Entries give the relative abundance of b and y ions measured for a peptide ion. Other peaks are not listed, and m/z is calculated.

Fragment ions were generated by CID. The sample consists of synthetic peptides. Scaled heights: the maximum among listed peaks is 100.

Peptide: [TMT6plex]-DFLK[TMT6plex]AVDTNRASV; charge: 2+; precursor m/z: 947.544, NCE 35
345.197 5 b1
432.257 1 y4
492.266 3 b2
546.299 2 y5
566.860 2 b6^2
605.350 4 b3
624.374 9 b7^2
645.372 5 y10^2
647.347 83 y6
701.914 1 y11^2
731.919 4 b9^2
762.374 10 y7
775.449 100 y12^2
809.969 21 b10^2
845.488 7 b11^2
861.442 8 y8
889.004 20 b12^2
932.480 9 y9
962.608 9 b4
1033.645 9 b5
1132.713 11 b6
1247.740 93 b7
1289.737 6 y10
1402.822 3 y11
1462.831 1 b9
1549.890 6 y12

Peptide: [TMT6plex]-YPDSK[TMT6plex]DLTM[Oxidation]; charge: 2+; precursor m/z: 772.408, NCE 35
393.234 33 b1
525.305 4 b5^2
576.294 6 y8^2
582.819 100 b6^2
605.313 68 b3
639.361 19 b7^2
689.885 36 b8^2
692.345 1 b4
852.470 1 y5
939.502 42 y6
1054.529 1 y7
1151.582 37 y8
1164.630 3 b6
1277.714 1 b7

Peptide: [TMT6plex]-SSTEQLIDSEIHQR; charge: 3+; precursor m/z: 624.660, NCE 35
220.622 4 y3^2
277.164 6 y4^2
303.178 15 y2
317.202 10 b1
341.685 6 y5^2
385.201 26 y6^2
404.234 4 b2
440.236 36 y3
442.715 10 y7^2
499.257 24 y8^2
505.282 19 b3
553.320 34 y4
555.799 20 y9^2
634.325 20 b4
682.363 22 y5
734.873 5 y12^2
762.383 83 b5
769.395 39 y6
778.389 3 y13^2
785.402 29 b12^2
849.431 17 b13^2
875.467 74 b6
884.422 100 y7
988.551 10 b7
997.506 27 y8
1103.578 18 b8
1110.590 6 y9
1319.653 6 b10
1432.737 2 b11

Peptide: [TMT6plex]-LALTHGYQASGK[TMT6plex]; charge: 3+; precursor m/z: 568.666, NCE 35
260.668 3 y3^2
343.254 5 b1
360.216 5 y5^2
376.276 15 y1
383.245 29 b5^2
411.755 79 b6^2
414.291 2 b2
433.297 51 y2
441.748 3 y6^2
470.258 6 y7^2
493.287 78 b7^2
520.329 84 y3
527.375 7 b3
538.788 18 y8^2
557.316 100 b8^2
589.312 1 y9^2
591.366 85 y4
592.835 80 b9^2
628.423 30 b4
636.351 44 b10^2
645.854 2 y10^2
664.862 6 b11^2
681.372 4 y11^2
719.425 33 y5
765.482 30 b5
822.503 3 b6
882.488 9 y6
939.510 16 y7
985.567 4 b7

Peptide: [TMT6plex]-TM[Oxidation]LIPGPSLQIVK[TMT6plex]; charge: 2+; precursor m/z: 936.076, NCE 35
331.218 2 b1
376.276 6 y1
475.344 5 y2
478.253 5 b2
584.369 3 y9^2
588.428 3 y3
591.337 19 b3
640.911 38 y10^2
704.421 44 b4
716.487 3 y4
801.474 2 b5
829.571 2 y5
858.496 3 b6
1013.656 6 y7
1070.677 5 y8
1155.665 1 b9
1167.730 100 y9
1280.814 7 y10
1283.723 2 b10
1393.898 2 y11
1396.807 2 b11
1495.876 4 b12

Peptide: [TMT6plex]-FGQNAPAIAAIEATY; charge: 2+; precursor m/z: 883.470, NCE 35
483.209 20 y4
596.293 7 y5
667.330 13 y6
676.362 7 b4
738.367 27 y7
747.399 67 b5
851.451 27 y8
915.489 27 b7
1019.541 33 y10
1028.573 87 b8
1099.610 60 b9
1170.647 47 b10
1283.731 100 b11
1412.774 33 b12

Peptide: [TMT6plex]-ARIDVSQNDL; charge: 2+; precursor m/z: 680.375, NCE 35
392.748 2 b5^2
457.308 1 b2
500.293 4 b7^2
557.314 6 b8^2
570.393 1 b3
576.262 1 y5
614.828 100 b9^2
685.419 9 b4
784.488 4 b5
871.520 1 b6
999.578 3 b7

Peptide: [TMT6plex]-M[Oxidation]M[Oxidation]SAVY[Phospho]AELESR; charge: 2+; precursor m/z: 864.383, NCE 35
262.151 35 y2
352.682 1 y6^2
377.206 21 b1
391.194 26 y3
474.197 11 y7^2
504.278 100 y4
523.731 3 y8^2
524.241 19 b2
559.250 14 y9^2
602.766 7 y10^2
611.273 28 b3
633.320 22 y5
676.284 4 y11^2
682.310 19 b4
704.357 42 y6
781.379 29 b5
947.387 35 y7
1024.408 25 b6
1046.455 38 y8
1095.445 9 b7
1117.493 39 y9
1204.525 53 y10
1224.488 73 b8
1337.572 25 b9
1351.560 37 y11
1466.615 53 b10
1553.647 16 b11